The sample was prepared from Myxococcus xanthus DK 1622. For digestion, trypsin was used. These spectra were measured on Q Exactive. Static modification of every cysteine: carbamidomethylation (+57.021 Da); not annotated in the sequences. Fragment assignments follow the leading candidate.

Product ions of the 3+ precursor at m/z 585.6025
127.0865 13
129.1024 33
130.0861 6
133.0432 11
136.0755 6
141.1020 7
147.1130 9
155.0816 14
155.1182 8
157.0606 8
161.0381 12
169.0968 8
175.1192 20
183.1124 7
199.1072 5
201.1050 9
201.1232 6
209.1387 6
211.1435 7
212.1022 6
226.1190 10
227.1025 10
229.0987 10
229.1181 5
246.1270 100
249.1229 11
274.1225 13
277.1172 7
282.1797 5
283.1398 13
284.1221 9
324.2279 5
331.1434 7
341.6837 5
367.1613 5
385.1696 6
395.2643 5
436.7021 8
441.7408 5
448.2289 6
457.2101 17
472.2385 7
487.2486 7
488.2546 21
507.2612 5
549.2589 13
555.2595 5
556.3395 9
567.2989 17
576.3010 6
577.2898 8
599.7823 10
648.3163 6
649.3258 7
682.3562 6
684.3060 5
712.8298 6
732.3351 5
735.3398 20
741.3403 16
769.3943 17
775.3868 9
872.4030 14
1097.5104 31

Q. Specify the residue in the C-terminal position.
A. R, arginine.

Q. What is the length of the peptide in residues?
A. Residue count: 15.

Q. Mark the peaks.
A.
- 133.0432: a1
- 175.1192: y1
- 246.1270: a2
- 274.1225: b2
- 284.1221: internal-GPE
- 331.1434: b3
- 385.1696: internal-GPET
- 436.7021: y7^2+
- 448.2289: y3
- 549.2589: y9^2+
- 599.7823: y10^2+
- 712.8298: y12^2+
- 732.3351: y13-H2O^2+
- 735.3398: y6
- 741.3403: y13^2+
- 872.4030: y7
- 1097.5104: y9

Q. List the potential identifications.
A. CIGPETPQHSAEWSR
Confidence: confident
Could also be: nothing close

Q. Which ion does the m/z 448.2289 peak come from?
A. Ion y3 is the peak at m/z 448.2289: the last 3 residues (WSR), charge 1+.

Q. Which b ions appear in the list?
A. b2 and b3.

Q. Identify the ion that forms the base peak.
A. Ion a2 is the peak at m/z 246.1270: the first 2 residues (CI), charge 1+, minus CO.

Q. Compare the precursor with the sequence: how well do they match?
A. The error is +0.8 ppm, given a calculated m/z of 585.6020.